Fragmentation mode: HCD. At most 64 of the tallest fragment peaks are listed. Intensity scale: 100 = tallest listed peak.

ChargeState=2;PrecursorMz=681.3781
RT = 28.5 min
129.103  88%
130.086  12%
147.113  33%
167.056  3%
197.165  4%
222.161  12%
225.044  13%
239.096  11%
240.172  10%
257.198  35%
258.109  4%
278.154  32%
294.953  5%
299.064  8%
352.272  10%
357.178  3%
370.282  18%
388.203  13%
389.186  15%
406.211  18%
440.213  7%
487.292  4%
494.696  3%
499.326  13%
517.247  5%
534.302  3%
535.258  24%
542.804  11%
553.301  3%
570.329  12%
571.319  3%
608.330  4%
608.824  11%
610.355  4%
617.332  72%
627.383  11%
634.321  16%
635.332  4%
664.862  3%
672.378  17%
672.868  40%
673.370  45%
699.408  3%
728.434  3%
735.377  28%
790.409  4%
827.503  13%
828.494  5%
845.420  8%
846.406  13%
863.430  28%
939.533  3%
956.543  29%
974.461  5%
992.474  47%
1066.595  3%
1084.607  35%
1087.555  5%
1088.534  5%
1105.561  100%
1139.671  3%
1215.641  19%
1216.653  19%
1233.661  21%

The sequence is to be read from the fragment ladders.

From precursor m/z 681.3781 and charge 2+, the neutral mass comes to 1360.742 Da.

Reading the y ions from the C-terminus, with water plus a proton (19.018) as the start:
y1 147.113: +128.095 = K
y2 278.154: +131.041 = M
y3 406.211: +128.057 = Q
y4 535.258: +129.047 = E
y5 634.321: +99.063 = V
y6 735.377: +101.056 = T
y7 863.430: +128.053 = Q
y8 992.474: +129.044 = E
y9 1105.561: +113.087 = L/I
y10 1233.661: +128.100 = K
Gap from the last y ion to MH+: 128.09 = K

b series read N-terminus first; origin at a proton (1.007):
b2 257.198: +256.191 = maybe K + K
b3 370.282: +113.084 = L/I
b4 499.326: +129.044 = E
b5 627.383: +128.057 = Q
b6 728.434: +101.051 = T
b7 827.503: +99.069 = V
b8 956.543: +129.040 = E
b9 1084.607: +128.064 = Q
b10 1215.641: +131.034 = M
Taking water and the last b ion from MH+ leaves 128.10 = K

It matches KKLEQTVEQMK, which is 1360.738 Da by calculation. Caveat: nothing in these steps tells L from I.

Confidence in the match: confident, 99%
Matched peaks: y1-H2O = 129.103 | y1-NH3 = 130.086 | y1 = 147.113 | b2-NH3 = 240.172 | b2 = 257.198 | int. EQ = 258.109 | y2 = 278.154 | b3-H2O = 352.272 | int. VEQ = 357.178 | b3 = 370.282 | y3-H2O = 388.203 | y3-NH3 = 389.186 | y3 = 406.211 | b4 = 499.326 | y4-H2O = 517.247 | y4 = 535.258 | b9++ = 542.804 | b10++ = 608.330 | y10-NH3++ = 608.824 | b5-NH3 = 610.355 | y10++ = 617.332 | b5 = 627.383 | y5 = 634.321 | p-H2O++ = 672.378 | p-NH3++ = 672.868 | p-NH3++ iso1 = 673.370 | b6 = 728.434 | y6 = 735.377 | b7 = 827.503 | y7-H2O = 845.420 | y7-NH3 = 846.406 | y7 = 863.430 | b8 = 956.543 | y8-H2O = 974.461 | y8 = 992.474 | b9-H2O = 1066.595 | b9 = 1084.607 | y9-H2O = 1087.555 | y9-NH3 = 1088.534 | y9 = 1105.561 | b10 = 1215.641 | b10 iso1 = 1216.653 | y10 = 1233.661